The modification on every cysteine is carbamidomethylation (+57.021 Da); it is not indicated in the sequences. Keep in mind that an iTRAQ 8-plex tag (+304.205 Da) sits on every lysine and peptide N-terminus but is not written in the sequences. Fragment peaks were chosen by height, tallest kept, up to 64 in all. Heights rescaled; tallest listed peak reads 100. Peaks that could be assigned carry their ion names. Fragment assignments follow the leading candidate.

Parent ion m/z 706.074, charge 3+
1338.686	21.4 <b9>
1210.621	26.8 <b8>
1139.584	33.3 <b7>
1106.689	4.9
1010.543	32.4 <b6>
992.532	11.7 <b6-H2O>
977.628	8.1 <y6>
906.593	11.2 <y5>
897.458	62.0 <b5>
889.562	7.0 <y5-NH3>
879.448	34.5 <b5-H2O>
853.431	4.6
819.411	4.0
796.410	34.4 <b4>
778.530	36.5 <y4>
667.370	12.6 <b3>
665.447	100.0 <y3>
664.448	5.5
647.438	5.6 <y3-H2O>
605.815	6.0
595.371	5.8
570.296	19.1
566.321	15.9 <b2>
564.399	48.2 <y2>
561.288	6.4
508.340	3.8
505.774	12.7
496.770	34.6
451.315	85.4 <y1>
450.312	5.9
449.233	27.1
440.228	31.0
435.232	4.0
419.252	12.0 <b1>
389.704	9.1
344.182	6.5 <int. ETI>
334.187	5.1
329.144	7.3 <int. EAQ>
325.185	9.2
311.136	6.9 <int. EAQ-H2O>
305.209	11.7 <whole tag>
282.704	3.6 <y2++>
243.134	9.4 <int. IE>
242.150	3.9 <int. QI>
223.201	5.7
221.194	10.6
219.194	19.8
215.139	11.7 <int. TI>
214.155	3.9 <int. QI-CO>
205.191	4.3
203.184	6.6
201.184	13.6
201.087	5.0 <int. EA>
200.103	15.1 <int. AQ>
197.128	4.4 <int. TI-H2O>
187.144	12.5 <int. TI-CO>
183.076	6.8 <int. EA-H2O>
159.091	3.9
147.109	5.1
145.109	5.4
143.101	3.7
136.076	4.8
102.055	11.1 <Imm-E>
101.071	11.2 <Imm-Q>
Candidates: {"NFTETIEAQITLK": "high, 99%"}
Theoretical neutral mass: 2115.2037 Da; Intensity explained: 72%; Bond coverage: 12 of 12; Source protein: Ribosomal protein (PTTT1_LOCUS25626, A0A8J9X2Z5); Protein positions: 38-50; Neutral mass: 2115.200 Da

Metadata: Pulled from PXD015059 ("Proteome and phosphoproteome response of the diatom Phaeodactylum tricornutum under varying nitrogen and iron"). Sample: Phaeodactylum tricornutum. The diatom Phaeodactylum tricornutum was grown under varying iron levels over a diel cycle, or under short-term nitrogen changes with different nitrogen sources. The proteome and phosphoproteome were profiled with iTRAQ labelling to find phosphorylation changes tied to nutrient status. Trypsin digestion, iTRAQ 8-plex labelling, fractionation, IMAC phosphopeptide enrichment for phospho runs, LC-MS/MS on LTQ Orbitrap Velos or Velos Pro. Sample details: material: cells. Cleavage enzyme: trypsin. Mass spectrometer: LTQ Orbitrap Velos.